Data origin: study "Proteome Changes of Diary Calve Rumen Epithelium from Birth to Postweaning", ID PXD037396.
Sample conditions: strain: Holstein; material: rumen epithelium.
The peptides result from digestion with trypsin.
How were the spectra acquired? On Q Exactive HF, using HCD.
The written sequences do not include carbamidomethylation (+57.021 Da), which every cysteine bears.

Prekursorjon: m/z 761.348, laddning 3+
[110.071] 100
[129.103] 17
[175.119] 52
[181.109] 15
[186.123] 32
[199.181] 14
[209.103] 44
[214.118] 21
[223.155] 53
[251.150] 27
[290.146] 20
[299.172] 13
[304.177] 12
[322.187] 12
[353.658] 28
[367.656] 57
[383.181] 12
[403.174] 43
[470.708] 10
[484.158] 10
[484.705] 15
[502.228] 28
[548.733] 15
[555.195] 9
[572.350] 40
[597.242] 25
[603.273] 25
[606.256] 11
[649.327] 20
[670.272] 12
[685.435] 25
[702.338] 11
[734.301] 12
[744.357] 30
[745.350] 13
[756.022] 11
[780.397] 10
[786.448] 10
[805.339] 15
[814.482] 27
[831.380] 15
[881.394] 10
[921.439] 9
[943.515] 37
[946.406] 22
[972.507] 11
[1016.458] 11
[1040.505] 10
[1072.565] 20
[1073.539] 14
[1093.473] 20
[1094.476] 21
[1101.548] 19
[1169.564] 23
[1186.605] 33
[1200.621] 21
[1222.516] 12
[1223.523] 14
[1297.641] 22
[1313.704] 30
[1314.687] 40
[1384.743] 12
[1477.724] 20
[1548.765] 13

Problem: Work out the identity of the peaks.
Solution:
175.119: y1
572.350: y5
685.435: y6
814.482: y7
943.515: y8
1072.565: y9
1186.605: y10
1477.724: y12
1548.765: y13
1016.458: y17++
251.150: b2
597.242: b5
734.301: b6
367.656: b6++
805.339: b7
403.174: b7++
484.705: b8++
548.733: b9++
670.272: b11++
1169.564: y10-NH3
1297.641: y11-NH3
649.327: y11-NH3++
223.155: a2
181.109: internal-AH-CO
209.103: internal-AH
484.158: internal-DCAH
110.071: immonium H

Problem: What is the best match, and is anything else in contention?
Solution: HIDCAHAYQNEEEIGQVIR, probability 90%
Probably co-isolated: LGQEFDEVTPDDR/2 at m/z 760.85, with y2 290.146, b3 299.172, y4 502.228, y5 603.273, y6 702.338, y7 831.380, y8 946.406, y9 1093.473, y10 1222.516